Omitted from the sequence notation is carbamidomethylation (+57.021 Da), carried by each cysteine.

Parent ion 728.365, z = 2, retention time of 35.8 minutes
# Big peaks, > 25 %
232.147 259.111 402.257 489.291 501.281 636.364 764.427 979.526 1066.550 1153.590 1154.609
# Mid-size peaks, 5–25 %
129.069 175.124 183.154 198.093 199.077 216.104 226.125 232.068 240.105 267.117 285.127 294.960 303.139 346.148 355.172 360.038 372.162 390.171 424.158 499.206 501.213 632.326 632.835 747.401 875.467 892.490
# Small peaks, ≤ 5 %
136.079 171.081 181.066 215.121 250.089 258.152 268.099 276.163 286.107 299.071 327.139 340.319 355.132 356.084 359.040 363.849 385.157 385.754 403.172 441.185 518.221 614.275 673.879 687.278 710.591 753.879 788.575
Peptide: SSQSSQSFKISGGR - likely, 75%; else SSQSSSQFKISGGR - unlikely, 10%
The order of two neighbouring residues is in doubt.
Neutral mass: 1454.715 Da
Fragment assignments (best match): 979.53 y9; 1153.59 y11; 1066.55 y10; 764.43 y7; 632.33 y12-H2O++; 747.40 y7-NH3; 286.11 b3-NH3

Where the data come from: The material is from Homo sapiens. The peptide ions were fragmented by HCD.